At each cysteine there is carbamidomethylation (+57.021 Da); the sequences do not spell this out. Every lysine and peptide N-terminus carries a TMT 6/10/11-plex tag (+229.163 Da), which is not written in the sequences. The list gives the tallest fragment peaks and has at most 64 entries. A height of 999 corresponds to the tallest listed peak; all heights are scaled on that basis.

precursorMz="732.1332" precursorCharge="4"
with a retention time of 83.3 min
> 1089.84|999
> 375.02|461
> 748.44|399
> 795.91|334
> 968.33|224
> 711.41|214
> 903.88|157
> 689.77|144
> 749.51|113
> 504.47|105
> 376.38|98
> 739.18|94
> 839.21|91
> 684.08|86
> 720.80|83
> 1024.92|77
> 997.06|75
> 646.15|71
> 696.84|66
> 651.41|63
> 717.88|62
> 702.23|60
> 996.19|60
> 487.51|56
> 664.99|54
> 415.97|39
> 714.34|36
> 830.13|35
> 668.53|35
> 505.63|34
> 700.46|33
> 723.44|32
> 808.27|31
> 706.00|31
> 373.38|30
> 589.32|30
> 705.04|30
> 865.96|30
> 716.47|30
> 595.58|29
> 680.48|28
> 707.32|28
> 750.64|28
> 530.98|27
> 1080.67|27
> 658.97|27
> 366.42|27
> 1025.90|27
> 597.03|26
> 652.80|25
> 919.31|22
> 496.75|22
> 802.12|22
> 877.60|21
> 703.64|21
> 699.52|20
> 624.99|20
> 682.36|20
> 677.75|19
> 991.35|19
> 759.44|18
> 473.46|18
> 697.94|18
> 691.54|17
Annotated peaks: {"b16(2+)": 1089.84, "y4(2+)": 375.02, "y4": 748.44, "b10(2+)": 795.91, "b13(2+)": 968.33, "b12(2+)": 903.88, "b8(2+)": 689.77, "y4 isotope": 749.51, "y2": 504.47, "y1": 376.38, "b9(2+)": 739.18, "b11(2+)": 839.21, "y3": 651.41, "y2 isotope": 505.63, "y5": 877.60}
Leading candidate: QDKPM[+15.9949]DTSVLSEEGGEPFQK
Reliability: 99%
Lower-ranked matches: none
Theoretical neutral mass: 2924.5046 Da; Error: -0.3 ppm; Share of listed intensity explained: 63%; Cleavages seen: 11 of 19; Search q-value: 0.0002; Neutral mass: 2924.504 Da; Order not fixed by the main ion series: Q1-S8

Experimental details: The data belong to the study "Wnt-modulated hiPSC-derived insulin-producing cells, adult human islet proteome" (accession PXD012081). Organism(s): Homo sapiens. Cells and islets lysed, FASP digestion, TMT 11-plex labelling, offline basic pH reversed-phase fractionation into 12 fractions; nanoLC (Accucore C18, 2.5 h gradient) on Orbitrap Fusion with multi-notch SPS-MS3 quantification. Experimental condition: run type: fraction series; material: hiPSC-derived pancreatic endocrine cells and adult pancreatic islets (mixed in TMT pool); extract: basic pH reversed-phase peptide fraction. The enzyme used for digestion was trypsin. Precursors were fragmented using CID; instrument: Orbitrap Fusion. Fragment m/z values are accurate only to about 0.5.